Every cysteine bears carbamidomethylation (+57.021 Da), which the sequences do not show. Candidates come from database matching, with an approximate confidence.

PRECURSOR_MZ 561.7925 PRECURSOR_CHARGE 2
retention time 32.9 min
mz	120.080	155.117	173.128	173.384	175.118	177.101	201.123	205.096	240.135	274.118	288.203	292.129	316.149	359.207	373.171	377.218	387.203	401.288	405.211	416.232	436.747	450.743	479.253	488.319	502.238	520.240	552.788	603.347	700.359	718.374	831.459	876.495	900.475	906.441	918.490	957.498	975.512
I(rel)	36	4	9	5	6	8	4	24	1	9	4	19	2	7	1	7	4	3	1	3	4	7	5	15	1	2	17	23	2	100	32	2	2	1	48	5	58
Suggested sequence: FGSIDDSLLR
Confidence in the match: very strong, 99%
Other possibilities: none close
Monoisotopic mass: 1121.5717 Da | Precursor mass error: -1.1 ppm | Explained intensity: 95% | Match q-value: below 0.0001 | Protein match: DNA repair protein RecN (recN, A0A0D8FYB3) | Position in protein: 133-142 | Organism: Ferrimicrobium acidiphilum | Measured neutral mass: 1121.570 Da | Order not fixed by the main ion series: none
Fragment annotation:
  718.37 y(6)
  975.51 y(9)
  918.49 y(8)
  120.08 immonium F
  831.46 y(7)
  205.10 b(2)
  603.35 y(5)
  292.13 b(3)
  552.79 p-H2O++
  488.32 y(4)
  173.13 int(SI-CO)
  274.12 b(3)-H2O
  177.10 a(2)
  450.74 y(8)-H2O++
  377.22 a(4)
  175.12 y(1)
  479.25 y(9)-H2O++
  957.50 y(9)-H2O
  387.20 b(4)-H2O
  201.12 int(SI)
  288.20 y(2)
  416.23 y(7)++
  401.29 y(3)
  520.24 b(5)
  900.48 y(8)-H2O
  700.36 y(6)-H2O
  316.15 int(SID)
  405.21 b(4)
  373.17 int(GSID)

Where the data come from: Taxon: Ferrimicrobium acidiphilum DSM 19497. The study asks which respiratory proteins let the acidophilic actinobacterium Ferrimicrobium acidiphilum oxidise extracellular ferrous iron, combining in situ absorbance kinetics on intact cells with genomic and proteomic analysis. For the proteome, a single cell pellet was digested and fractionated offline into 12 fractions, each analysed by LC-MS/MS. The proteins were cleaved with trypsin. Acquisition details: instrument Orbitrap Fusion, fragmentation HCD.